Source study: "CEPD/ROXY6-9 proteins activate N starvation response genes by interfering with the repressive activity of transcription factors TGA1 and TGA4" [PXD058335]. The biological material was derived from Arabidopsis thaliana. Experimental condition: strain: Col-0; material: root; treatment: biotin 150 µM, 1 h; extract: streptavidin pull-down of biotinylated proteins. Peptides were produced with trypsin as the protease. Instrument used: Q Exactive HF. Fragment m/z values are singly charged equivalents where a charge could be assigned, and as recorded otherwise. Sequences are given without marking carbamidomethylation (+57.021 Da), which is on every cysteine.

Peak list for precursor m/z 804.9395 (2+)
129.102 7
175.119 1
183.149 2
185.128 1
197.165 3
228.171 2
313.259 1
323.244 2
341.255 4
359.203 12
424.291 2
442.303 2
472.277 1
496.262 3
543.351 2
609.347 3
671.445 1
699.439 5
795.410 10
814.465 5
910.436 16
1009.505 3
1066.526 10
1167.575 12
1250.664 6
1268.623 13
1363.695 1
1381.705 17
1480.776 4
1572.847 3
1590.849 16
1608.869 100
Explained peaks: 175.12 (y1+); 359.20 (y3+); 496.26 (y4+); 609.35 (y5+); 795.41 (y7+); 910.44 (y8+); 1009.51 (y9+); 1066.53 (y10+); 1167.58 (y11+); 1268.62 (y12+); 1381.71 (y13+); 1480.78 (y14+); 228.17 (b2+); 341.26 (b3+); 442.30 (b4+); 543.35 (b5+); 699.44 (b7+); 814.47 (b8+); 1250.66 (b12+); 1363.70 (y13-H2O+); 323.24 (b3-H2O+); 424.29 (b4-H2O+); 313.26 (a3+); 671.45 (a7+); 1608.87 (p+)
Peptide call: KVLTTGVN[Deamidated]GELHPSR
Conf.: 99%
Molecular formula: C69H117N21O23
Calculated mass: 1607.8631 Da
Share of listed intensity explained: 88%
Backbone bonds with an ion: 12 of 14
Order taken from the database: G9-E10, P13-S14